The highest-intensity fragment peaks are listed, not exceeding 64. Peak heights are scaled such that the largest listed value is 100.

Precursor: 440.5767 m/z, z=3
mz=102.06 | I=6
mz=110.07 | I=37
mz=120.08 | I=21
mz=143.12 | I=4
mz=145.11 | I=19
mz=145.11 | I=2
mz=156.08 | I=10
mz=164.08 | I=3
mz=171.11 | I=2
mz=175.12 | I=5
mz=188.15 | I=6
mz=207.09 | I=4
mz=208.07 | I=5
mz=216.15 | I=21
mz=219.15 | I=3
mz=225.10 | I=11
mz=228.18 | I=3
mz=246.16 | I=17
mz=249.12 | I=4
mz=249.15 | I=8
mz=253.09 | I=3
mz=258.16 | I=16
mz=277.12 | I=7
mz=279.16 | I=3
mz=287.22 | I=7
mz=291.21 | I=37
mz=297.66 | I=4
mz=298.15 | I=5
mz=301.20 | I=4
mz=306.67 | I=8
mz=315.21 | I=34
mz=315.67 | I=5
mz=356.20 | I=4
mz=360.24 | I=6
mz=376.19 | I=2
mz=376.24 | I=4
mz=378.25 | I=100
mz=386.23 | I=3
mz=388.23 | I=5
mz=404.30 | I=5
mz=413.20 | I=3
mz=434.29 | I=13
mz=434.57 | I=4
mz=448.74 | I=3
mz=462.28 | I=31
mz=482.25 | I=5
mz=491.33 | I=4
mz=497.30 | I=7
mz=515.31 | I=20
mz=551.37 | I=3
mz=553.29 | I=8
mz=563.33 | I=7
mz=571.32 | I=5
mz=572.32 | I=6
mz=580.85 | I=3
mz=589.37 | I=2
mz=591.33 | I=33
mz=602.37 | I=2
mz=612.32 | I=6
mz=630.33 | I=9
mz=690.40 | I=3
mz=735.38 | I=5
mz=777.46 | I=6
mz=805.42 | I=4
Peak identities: 378.25 y2, 291.21 y1, 110.07 imm H, 315.21 b2, 591.33 b4, 462.28 b3, 120.08 imm F, 216.15 b1, 515.31 y3, 145.11 tag ion, 258.16 y3²⁺, 434.29 a3, 225.10 internal HS, 630.33 y4, 249.15 y3-H2O²⁺, 306.67 y4-H2O²⁺, 287.22 a2, 563.33 a4, 277.12 internal FE, 497.30 y3-H2O, 188.15 a1, 360.24 y2-H2O, 102.06 imm E, 612.32 y4-H2O, 315.67 y4²⁺, 356.20 y5-H2O²⁺, 805.42 b6, 434.57 p-H2O³⁺, 249.12 internal FE-CO, 207.09 internal HS-H2O, 690.40 b5, 253.09 internal N[Deamidated]H, 376.19 internal VFE
Candidates:
- [iTRAQ4plex]-AVFEVN[Deamidated]HSK[iTRAQ4plex] (99%)
Modified residues: an iTRAQ 4-plex tag on the N-terminus, deamidation on N6 and an iTRAQ 4-plex tag on K9; Molecular formula: C54[13C]6H94N14[15N]2O17; Monoisotopic mass: 1318.7125 Da; Error: -3.2 ppm; Intensity explained: 78%; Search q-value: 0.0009; Residues whose order the peaks leave open: none

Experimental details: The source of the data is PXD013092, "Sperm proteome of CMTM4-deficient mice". The sample material stems from Mus musculus. Experimental condition: material: sperm; itraq mix: Cmtm4 knockout and wild type. Proteolytic enzyme: trypsin. Which instrument? Q Exactive.